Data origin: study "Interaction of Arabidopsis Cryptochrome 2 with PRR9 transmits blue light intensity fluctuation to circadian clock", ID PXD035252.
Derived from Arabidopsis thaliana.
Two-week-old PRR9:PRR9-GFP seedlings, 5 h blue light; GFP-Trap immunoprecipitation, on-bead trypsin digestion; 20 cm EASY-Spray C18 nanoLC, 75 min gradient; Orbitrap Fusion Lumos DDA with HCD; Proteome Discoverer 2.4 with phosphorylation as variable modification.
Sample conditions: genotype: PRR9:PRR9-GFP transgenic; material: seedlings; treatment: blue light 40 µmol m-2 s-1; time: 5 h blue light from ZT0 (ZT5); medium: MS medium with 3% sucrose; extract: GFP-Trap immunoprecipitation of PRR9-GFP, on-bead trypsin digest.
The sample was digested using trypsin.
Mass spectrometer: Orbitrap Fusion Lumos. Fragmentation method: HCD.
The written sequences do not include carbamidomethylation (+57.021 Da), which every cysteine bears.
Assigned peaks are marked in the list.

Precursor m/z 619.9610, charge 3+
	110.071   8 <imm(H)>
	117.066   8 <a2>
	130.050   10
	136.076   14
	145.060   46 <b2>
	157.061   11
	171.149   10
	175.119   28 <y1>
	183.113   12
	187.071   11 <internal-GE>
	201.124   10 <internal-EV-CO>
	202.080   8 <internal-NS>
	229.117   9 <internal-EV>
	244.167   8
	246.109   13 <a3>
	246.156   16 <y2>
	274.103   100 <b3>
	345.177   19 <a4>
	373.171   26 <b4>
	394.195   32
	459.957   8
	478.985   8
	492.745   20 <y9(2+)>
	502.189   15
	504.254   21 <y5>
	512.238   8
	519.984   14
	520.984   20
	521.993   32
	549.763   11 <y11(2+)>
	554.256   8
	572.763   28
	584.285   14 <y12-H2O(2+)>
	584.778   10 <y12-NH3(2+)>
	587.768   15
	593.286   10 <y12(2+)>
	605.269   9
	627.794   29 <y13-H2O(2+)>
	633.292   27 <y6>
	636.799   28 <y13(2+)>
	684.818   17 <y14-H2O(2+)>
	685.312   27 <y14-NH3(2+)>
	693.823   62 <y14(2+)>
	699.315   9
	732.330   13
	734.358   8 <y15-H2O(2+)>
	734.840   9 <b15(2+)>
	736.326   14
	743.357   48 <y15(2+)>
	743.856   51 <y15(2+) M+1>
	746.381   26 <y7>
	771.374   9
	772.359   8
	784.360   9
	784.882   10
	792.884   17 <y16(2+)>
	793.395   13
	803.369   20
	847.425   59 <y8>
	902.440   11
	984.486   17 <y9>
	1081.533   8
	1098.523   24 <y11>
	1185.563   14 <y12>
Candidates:
1. SGEVVNSSGGHTLENGSAR	99%
Elemental formula: C73H120N26O31
Precursor error: -0.1 ppm
Backbone bonds with an ion: 15 of 18